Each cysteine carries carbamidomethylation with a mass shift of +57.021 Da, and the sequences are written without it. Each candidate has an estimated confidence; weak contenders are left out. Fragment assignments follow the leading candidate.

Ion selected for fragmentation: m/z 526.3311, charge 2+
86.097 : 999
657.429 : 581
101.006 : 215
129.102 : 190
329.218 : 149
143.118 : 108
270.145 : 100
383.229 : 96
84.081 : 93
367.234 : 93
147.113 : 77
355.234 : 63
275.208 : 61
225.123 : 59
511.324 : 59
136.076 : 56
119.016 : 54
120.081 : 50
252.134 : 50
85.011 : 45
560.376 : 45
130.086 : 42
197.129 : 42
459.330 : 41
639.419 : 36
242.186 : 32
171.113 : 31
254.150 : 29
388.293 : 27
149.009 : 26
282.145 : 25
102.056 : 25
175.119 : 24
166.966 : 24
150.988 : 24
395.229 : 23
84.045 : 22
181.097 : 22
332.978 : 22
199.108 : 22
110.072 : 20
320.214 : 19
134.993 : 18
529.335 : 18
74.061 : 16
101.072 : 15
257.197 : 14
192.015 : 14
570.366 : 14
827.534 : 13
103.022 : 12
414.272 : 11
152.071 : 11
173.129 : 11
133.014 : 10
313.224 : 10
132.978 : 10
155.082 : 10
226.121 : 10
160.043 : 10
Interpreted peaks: 74.061 = immonium T; 84.045 = a1; 84.081 = immonium K-NH3; 86.097 = immonium L/I; 101.072 = immonium Q; 129.102 = y1-H2O; 130.086 = y1-NH3; 143.118 = int(LG-CO); 147.113 = y1; 171.113 = int(LG); 181.097 = int(PT-H2O); 197.129 = a2; 199.108 = int(PT); 225.123 = b2; 242.186 = int(LK); 252.134 = int(PTA-H2O); 254.150 = a3; 257.197 = y2-H2O; 270.145 = int(PTA); 275.208 = y2; 282.145 = b3; 313.224 = int(ALK); 320.214 = y6-H2O²⁺; 329.218 = y6²⁺; 367.234 = a4; 383.229 = int(LPTA); 388.293 = y3; 395.229 = b4; 414.272 = y8²⁺; 459.330 = y4; 511.324 = int(PTALK); 560.376 = y5; 639.419 = y6-H2O; 657.429 = y6; 827.534 = y8
Top candidate: [Gln->pyro-Glu]-QLGLPTALKK (secure, 99%)
PTMs: cyclisation to pyroglutamate on the N-terminus
Calculated monoisotopic mass: 1050.6437 Da
Mass error: +3.7 ppm
Intensity explained: 80%
Cleavages seen: 8 of 9
Measured neutral mass: 1050.648 Da

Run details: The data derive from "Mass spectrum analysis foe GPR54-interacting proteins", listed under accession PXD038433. Taxon: Mus musculus. The sample: strain: RAW264.7; material: macrophage cell line whole-cell lysate; time: 20 minutes; extract: anti-Gpr54 immunoprecipitation, on-bead tryptic digest. Digestion: trypsin. Measured on Q Exactive (HCD).